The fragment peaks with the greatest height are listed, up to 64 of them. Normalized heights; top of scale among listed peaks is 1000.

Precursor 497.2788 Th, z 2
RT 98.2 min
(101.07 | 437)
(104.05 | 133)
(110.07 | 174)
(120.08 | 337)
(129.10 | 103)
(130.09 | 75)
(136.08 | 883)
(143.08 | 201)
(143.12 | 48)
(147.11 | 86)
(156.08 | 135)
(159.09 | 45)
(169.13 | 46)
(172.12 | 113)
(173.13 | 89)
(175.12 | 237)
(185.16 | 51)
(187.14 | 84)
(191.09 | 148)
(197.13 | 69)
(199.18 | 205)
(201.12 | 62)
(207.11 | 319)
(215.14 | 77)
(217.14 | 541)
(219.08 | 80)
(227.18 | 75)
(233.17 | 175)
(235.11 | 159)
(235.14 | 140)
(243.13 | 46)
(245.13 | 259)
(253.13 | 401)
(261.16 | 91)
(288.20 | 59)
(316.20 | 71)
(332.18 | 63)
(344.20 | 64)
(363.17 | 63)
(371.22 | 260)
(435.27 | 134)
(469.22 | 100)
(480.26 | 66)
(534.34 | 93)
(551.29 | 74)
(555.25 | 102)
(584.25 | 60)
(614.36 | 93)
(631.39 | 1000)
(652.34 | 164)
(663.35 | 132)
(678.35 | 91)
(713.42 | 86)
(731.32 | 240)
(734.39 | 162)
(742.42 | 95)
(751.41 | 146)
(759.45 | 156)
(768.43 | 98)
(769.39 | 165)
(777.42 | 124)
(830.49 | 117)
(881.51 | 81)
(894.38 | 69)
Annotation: 101.07 -> imm Q, 120.08 -> imm F, 136.08 -> imm Y, 175.12 -> y1, 207.11 -> a2, 235.11 -> b2, 288.20 -> y2, 316.20 -> y5 2+, 344.20 -> PVF internal, 363.17 -> b3, 435.27 -> y3, 534.34 -> y4, 631.39 -> y5, 742.42 -> y6-NH3, 759.45 -> y6, 830.49 -> y7
Top candidate: YAQPVFLR (0.99)
Mods: none
Elemental formula: C48H72N12O11
Calculated monoisotopic mass: 992.5444 Da
Protein match: Arachidonate--CoA ligase (SLC27A4, A0A8V1ABS5)
Residues: 613-620
Protein's organism: Gallus gallus
Measured neutral mass: 992.543 Da
Specificity: one end was not made by the enzyme
Stretches of unproven order: none

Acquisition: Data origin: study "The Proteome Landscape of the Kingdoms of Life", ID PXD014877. The protein sample was treated with trypsin for digestion. Peptides were fragmented with HCD and the spectra were recorded on Q Exactive.